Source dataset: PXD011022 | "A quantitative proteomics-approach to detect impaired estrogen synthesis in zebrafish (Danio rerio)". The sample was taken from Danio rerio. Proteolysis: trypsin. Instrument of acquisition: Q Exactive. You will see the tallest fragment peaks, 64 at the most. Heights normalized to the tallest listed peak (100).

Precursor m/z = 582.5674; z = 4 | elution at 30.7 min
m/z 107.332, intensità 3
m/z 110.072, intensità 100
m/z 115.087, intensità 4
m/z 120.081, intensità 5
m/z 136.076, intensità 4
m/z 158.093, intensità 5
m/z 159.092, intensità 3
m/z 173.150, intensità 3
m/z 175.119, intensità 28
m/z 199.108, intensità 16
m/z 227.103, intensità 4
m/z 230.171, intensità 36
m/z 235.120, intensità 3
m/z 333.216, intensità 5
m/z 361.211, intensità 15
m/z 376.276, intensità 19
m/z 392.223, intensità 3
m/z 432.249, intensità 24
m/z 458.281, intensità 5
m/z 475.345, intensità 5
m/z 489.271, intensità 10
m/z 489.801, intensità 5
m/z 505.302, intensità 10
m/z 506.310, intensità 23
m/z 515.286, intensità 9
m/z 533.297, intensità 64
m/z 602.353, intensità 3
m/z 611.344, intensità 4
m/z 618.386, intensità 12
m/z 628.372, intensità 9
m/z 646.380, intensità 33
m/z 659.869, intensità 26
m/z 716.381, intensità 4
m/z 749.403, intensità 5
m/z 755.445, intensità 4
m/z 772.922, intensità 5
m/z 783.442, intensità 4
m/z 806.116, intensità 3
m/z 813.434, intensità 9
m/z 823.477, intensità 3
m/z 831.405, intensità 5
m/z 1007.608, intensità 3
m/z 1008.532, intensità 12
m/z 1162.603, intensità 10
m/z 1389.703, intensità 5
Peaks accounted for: 110.072 imm H | 120.081 imm F | 158.093 y1-NH3 | 175.119 y1 | 199.108 internal-PE-CO | 227.103 internal-PE | 230.171 tag ion | 235.120 internal-HP | 333.216 a1 | 361.211 b1 | 392.223 b5++ | 432.249 b2 | 489.801 y6++ | 505.302 a3 | 506.310 y4 | 515.286 b3-H2O | 533.297 b3 | 611.344 y8++ | 618.386 a4 | 628.372 b4-H2O | 646.380 b4 | 659.869 y9++ | 716.381 internal-QDK[TMT6plex]D | 755.445 a5 | 772.922 y11++ | 783.442 b5 | 813.434 internal-PQDK[TMT6plex]D
Leading candidate: [TMT6plex]-MATLHPEPQDK[TMT6plex]DAFIR [0.99]
Formula: C98[13C]8H169N25[15N]2O29S | Calculated monoisotopic mass: 2326.2509 Da | Precursor mass error: -4.5 ppm | Explained intensity: 82% | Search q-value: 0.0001 | Protein match: Malic enzyme (me1, A7MC82)